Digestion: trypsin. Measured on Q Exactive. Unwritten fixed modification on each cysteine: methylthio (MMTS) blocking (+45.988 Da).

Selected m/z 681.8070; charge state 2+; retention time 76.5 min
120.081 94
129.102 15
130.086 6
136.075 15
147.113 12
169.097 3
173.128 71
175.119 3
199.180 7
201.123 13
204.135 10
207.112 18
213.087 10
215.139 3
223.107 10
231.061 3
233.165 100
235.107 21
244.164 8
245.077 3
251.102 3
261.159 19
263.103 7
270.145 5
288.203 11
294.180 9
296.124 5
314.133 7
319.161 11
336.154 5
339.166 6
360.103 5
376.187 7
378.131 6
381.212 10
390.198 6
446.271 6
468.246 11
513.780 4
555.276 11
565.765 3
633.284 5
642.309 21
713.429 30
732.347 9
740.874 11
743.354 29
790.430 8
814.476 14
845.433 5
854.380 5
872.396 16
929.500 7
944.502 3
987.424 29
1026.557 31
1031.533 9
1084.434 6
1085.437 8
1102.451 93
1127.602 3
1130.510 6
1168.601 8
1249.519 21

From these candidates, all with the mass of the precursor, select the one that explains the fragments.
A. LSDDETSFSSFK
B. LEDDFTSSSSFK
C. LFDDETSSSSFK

The answer is C. Match counts for b and y ions: 6 for A, 8 for B and 13 for C.

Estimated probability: 0.99
Peak labels:
120.08  imm. F
129.10  y1-H2O
130.09  y1-NH3
147.11  y1
207.11  int SF-CO
231.06  int DD
233.17  a2
235.11  int SF
245.08  int DE
261.16  b2
263.10  int FD
294.18  y2
360.10  int DDE
376.19  b3
378.13  int FDD
381.21  y3
468.25  y4
555.28  y5
642.31  y6
743.35  y7
854.38  y8-H2O
872.40  y8
987.42  y9
1084.43  y10-H2O
1085.44  y10-H2O isotope
1102.45  y10
1249.52  y11